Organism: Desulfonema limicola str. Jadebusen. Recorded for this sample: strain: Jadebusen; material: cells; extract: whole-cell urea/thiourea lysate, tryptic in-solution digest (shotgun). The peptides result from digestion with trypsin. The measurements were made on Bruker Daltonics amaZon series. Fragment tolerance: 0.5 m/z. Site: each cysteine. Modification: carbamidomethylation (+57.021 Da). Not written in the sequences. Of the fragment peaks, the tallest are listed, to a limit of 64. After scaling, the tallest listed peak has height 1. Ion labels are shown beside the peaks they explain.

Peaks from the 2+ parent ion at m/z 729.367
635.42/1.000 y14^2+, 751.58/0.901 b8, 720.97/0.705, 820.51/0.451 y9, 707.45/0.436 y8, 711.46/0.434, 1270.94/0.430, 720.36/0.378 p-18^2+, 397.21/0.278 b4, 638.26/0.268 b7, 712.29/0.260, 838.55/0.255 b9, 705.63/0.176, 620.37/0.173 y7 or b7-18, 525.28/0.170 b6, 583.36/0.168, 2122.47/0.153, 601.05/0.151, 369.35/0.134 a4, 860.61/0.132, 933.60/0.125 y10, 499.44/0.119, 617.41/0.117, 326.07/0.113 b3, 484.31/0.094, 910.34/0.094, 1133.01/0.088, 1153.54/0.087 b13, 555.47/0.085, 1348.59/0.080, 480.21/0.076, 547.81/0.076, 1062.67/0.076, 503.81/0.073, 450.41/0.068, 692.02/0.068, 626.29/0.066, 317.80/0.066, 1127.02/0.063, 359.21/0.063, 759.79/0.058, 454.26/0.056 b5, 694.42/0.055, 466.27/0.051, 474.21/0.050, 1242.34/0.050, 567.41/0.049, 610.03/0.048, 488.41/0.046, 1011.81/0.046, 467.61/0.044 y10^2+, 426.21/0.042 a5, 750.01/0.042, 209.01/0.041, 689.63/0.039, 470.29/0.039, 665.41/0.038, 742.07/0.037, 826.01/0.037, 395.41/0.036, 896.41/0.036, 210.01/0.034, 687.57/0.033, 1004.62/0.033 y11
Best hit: MGHAGAIISGNSGTGK
Certainty: high
PTMs: none
Chemical formula: C59H100N20O21S
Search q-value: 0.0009
Protein match: Succinate--CoA ligase [ADP-forming] subunit alpha (sucD, A0A975GFM0)
Organism: Desulfonema limicola